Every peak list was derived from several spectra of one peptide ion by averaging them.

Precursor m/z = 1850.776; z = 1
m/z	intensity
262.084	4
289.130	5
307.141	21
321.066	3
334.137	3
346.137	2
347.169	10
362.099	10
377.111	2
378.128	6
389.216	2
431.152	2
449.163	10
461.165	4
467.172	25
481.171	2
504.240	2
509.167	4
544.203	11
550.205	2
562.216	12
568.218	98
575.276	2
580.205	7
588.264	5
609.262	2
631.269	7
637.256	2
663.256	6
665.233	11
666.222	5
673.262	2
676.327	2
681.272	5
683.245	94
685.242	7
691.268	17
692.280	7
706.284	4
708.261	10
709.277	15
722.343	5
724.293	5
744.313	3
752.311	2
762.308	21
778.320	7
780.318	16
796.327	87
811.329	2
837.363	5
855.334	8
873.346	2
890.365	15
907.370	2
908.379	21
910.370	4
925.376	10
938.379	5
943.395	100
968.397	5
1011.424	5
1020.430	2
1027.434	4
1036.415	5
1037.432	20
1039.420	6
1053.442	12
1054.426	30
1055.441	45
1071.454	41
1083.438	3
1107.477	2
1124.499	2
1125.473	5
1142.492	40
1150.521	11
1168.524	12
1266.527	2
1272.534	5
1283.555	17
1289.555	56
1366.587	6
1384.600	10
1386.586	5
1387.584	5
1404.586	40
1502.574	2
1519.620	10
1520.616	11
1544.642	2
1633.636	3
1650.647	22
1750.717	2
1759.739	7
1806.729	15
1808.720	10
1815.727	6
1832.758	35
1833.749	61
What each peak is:
  307.141 y2 +C[Carbamidomethyl]K
  467.172 y3 +C[Carbamidomethyl]
  568.218 y4 +T
  683.245 y5 +D
  796.327 y6 +L
  943.395 y7 +F
  1071.454 y8 +Q
  1142.492 y9 +A
  1289.555 y10 +F
  1404.586 y11 +D
  1519.620 y12 +D
  1650.647 y13 +M
  562.216 b5
  709.277 b6 +F
  780.318 b7 +A
  908.379 b8 +Q
  1055.441 b9 +F
  1168.524 b10 +L
  1283.555 b11 +D
  1384.600 b12 +T
  1544.642 b13 +C[Carbamidomethyl]
  289.130 y2-H2O
  449.163 y3-H2O
  550.205 y4-H2O
  925.376 y7-H2O
  1053.442 y8-H2O
  1054.426 y8-NH3
  1125.473 y9-NH3
  1272.534 y10-NH3
  1386.586 y11-H2O
  1502.574 y12-NH3
  1633.636 y13-NH3
  762.308 b7-H2O
  890.365 b8-H2O
  1037.432 b9-H2O
  1150.521 b10-H2O
  1266.527 b11-NH3
  1366.587 b12-H2O
  1832.758 p-H2O
  1833.749 p-NH3
  262.084 internal-TC[Carbamidomethyl]
  321.066 internal-C[Carbamidomethyl]C[Carbamidomethyl]
  334.137 internal-DFA
  346.137 internal-VMD
  347.169 internal-FAQ
  362.099 internal-MDD
  377.111 internal-DTC[Carbamidomethyl]
  378.128 internal-DDF
  389.216 internal-QFL
  461.165 internal-VMDD
  504.240 internal-QFLD
  509.167 internal-MDDF
  1387.584 y11-H2O+i
  1520.616 y12+i
Sequence: TVMDDFAQFLDTC[Carbamidomethyl]C[Carbamidomethyl]K, 0.99
Theoretical neutral mass: 1849.7685 Da
Matched intensity: 82%
Bond coverage: 12 of 14
From protein: Albumin (Alb, P07724)
Order not fixed by the main ion series: T1-V2, C14-K15

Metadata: Taxon: Mus musculus. Dissociation method: HCD.